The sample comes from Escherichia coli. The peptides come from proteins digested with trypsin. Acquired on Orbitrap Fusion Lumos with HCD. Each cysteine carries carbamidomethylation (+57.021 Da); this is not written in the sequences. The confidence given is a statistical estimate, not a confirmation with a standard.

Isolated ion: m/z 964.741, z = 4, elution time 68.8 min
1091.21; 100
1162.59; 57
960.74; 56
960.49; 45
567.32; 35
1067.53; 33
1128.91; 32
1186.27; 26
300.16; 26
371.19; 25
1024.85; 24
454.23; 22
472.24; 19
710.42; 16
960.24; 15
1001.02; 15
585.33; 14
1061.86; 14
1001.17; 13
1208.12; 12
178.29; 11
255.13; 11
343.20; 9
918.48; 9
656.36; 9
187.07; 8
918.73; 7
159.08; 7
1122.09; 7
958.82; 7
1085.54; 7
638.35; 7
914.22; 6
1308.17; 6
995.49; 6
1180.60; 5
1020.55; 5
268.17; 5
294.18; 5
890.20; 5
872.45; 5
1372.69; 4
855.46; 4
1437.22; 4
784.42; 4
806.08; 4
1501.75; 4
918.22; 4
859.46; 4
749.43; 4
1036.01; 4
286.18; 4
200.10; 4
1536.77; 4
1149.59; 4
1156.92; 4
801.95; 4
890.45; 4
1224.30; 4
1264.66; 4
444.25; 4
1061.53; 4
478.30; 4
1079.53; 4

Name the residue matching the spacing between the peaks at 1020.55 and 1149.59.
Subtraction gives 129.04, which matches the residue mass of glutamate (E) (129.04).

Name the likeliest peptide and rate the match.
N(deam)ALATIAQAQEESLGDNKPADDLLNLEGVDRDLAFK, high

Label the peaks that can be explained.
[(294.18, "y2"), (478.30, "y4"), (749.43, "y6"), (1020.55, "y9"), (1149.59, "y10"), (801.95, "y14++"), (859.46, "y15++"), (1001.02, "y18++"), (1122.09, "y20++"), (1208.12, "y22++"), (1264.66, "y23++"), (1308.17, "y24++"), (872.45, "y24+++"), (1372.69, "y25++"), (1437.22, "y26++"), (1001.17, "y27+++"), (1536.77, "y28++"), (1024.85, "y28+++"), (1067.53, "y29+++"), (1091.21, "y30+++"), (1128.91, "y31+++"), (1162.59, "y32+++"), (1186.27, "y33+++"), (918.22, "y34++++"), (187.07, "b2"), (300.16, "b3"), (371.19, "b4"), (472.24, "b5"), (585.33, "b6"), (656.36, "b7"), (784.42, "b8"), (855.46, "b9"), (454.23, "b5-H2O"), (567.32, "b6-H2O"), (638.35, "b7-H2O"), (159.08, "a2"), (343.20, "a4"), (444.25, "a5"), (960.24, "precursor-H2O++++"), (960.49, "precursor-NH3++++"), (200.10, "int AQ"), (268.17, "int LAT-H2O"), (286.18, "int LAT"), (918.48, "y34++++ isotope"), (918.73, "y34++++ 2nd isotope"), (960.74, "precursor-NH3++++ isotope")]